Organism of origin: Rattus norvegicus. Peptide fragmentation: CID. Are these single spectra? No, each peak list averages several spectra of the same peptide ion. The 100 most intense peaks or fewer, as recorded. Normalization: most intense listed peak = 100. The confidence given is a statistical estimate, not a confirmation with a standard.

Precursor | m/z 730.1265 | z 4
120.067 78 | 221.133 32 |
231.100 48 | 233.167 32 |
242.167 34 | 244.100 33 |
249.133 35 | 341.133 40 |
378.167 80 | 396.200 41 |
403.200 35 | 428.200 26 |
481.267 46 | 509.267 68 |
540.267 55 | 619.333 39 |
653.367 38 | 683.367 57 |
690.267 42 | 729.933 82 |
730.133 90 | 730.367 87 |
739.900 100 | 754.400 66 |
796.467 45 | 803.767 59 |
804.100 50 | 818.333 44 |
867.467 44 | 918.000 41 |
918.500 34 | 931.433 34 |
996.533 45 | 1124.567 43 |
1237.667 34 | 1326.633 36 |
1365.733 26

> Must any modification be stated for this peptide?
None.

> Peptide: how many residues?
It has 24 residues.

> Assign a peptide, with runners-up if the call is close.
FTFIPDQSFDQLLQLQEITLHNNR (near certain)

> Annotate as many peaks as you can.
221.133 a2, 249.133 b2, 378.167 b3-H2O, 396.200 b3, 403.200 y3, 509.267 b4, 540.267 y4, 619.333 y10^2, 653.367 y5, 683.367 y11^2, 690.267 int PDQSFD, 730.133 precursor^4, 739.900 y12^2, 754.400 y6, 796.467 y13^2, 803.767 y20^3, 804.100 y20^3 13C, 867.467 y7, 918.000 y15^2, 918.500 y15^2 13C, 996.533 y8, 1124.567 y9, 1237.667 y10, 1326.633 b11, 1365.733 y11

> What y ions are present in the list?
y3, y4, y5, y6, y7, y8, y9, y10, y11, y12, y13, y15 and y20.